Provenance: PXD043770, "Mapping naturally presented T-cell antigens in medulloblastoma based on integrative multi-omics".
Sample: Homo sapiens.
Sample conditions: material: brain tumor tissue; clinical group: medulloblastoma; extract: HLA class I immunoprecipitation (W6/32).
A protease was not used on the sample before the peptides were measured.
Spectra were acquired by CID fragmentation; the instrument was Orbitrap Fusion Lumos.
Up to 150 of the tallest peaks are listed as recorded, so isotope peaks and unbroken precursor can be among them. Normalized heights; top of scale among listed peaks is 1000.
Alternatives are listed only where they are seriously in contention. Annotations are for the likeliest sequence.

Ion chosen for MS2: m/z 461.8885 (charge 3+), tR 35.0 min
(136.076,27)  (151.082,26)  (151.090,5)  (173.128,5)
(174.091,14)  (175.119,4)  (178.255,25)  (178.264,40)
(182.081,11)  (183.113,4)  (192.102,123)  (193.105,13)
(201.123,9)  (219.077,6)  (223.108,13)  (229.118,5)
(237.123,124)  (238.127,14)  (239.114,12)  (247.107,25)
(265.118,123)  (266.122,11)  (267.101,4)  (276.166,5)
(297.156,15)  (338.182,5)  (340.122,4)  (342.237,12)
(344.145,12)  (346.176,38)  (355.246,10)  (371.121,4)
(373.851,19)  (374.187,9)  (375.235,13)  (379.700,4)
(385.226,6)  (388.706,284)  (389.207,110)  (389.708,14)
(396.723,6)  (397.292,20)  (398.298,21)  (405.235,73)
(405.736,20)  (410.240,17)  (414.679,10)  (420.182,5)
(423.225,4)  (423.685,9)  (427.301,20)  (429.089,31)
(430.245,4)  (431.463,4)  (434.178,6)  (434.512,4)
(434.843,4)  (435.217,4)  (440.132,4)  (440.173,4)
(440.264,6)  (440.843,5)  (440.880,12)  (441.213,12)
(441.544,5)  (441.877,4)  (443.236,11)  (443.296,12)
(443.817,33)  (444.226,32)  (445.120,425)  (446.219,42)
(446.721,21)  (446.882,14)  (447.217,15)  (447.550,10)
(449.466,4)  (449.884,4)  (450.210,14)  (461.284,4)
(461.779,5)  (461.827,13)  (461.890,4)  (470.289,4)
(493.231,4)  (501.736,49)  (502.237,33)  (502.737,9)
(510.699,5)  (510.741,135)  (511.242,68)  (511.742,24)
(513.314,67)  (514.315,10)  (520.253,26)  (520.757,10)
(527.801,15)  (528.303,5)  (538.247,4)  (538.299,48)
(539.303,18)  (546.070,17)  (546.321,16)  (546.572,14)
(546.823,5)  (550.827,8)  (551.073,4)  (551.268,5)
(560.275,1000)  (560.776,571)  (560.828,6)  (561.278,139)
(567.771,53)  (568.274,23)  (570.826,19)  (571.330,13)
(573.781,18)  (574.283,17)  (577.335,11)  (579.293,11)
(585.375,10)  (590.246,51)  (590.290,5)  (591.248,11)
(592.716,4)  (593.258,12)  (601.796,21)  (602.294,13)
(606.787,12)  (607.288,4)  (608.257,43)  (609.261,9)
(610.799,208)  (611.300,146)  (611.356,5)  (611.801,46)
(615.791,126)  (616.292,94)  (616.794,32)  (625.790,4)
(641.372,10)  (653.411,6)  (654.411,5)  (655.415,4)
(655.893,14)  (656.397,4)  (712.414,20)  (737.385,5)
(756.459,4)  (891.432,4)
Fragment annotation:
- 175.119: y1
- 276.166: y2
- 375.235: y3
- 538.299: y4
- 338.182: y5^2+
- 388.706: y6^2+
- 891.432: y7
- 446.219: y7^2+
- 510.741: y8^2+
- 560.275: y9^2+
- 373.851: y9^3+
- 610.799: y10^2+
- 265.118: b2
- 493.231: b4
- 608.257: b5
- 423.685: b7^2+
- 379.700: y6-H2O^2+
- 501.736: y8-H2O^2+
- 551.268: y9-H2O^2+
- 601.796: y10-H2O^2+
- 247.107: b2-H2O
- 346.176: b3-H2O
- 590.246: b5-H2O
- 414.679: b7-H2O^2+
- 237.123: a2
- 461.890: p^3+
- 173.128: internal TV-CO
- 183.113: internal TV-H2O
- 201.123: internal TV
- 229.118: internal VE
- 239.114: internal TH
- 344.145: internal VED
- 136.076: immonium Y
- 238.127: a2 isotope
- 266.122: b2 isotope
- 374.187: y9^3+ isotope
- 389.207: y6^2+ isotope
- 389.708: y6^2+ 2nd isotope
- 446.721: y7^2+ isotope
- 502.237: y8-H2O^2+ isotope
- 502.737: y8-H2O^2+ 2nd isotope
- 511.242: y8^2+ isotope
- 511.742: y8^2+ 2nd isotope
- 539.303: y4 isotope
- 560.776: y9^2+ isotope
- 561.278: y9^2+ 2nd isotope
- 591.248: b5-H2O isotope
- 602.294: y10-H2O^2+ isotope
- 609.261: b5 isotope
- 611.300: y10^2+ isotope
- 611.801: y10^2+ 2nd isotope
Proposed peptides:
- YTVEDTHYVTR (very strong, 99%)
Modifications: none
Formula: C61H90N16O21
Share of listed intensity explained: 65%
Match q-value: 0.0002
Protein: Protein flightless-1 homolog (FLII, Q13045)
Residues whose order the peaks leave open: none